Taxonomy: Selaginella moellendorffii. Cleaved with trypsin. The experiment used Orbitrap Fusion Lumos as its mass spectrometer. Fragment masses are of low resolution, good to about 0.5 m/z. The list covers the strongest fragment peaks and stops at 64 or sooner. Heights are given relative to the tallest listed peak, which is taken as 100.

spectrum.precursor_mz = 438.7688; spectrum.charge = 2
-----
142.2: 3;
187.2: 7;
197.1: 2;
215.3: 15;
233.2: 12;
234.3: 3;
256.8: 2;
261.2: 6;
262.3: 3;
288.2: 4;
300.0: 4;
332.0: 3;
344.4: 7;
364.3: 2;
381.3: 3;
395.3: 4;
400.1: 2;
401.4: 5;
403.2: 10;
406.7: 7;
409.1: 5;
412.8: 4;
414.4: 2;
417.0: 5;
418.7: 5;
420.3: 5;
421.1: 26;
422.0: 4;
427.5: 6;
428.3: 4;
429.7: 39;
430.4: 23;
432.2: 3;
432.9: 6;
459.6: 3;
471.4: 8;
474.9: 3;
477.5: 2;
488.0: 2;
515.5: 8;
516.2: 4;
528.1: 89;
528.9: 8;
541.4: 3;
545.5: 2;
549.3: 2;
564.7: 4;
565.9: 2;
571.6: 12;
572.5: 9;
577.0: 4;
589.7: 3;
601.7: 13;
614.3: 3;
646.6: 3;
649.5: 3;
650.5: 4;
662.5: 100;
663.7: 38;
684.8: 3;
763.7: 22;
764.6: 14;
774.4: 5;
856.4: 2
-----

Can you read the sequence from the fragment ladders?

From precursor m/z 438.7688 and charge 2+, the neutral mass comes to 875.523 Da.

y ions, from the C-terminus, starting at water plus a proton (19.018):
y2 288.2: +269.2 = possibly L/I + R
y3 401.4: +113.2 = L/I
y4 515.5: +114.1 = N
y5 662.5: +147.0 = F
y6 763.7: +101.2 = T
Remainder from the last y ion to MH+: 112.8 = L/I

Putting the steps together: LTFNL(269.2 Da). This is not a full sequence. Leu and Ile weigh the same, so both are written L.

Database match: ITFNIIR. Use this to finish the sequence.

Gap 269.2 -> IR (269.185)
Total: 875.523 Da calculated, 875.523 Da from the precursor.

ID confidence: high
Fragment annotation:
y_2 +IR: 288.2
y_3 +I: 401.4
y_4 +N: 515.5
y_5 +F: 662.5
y_6 +T: 763.7
b_2 +IT: 215.3
b_3-H2O: 344.4
a_2: 187.2
p-H2O++: 429.7
y_5 iso1: 663.7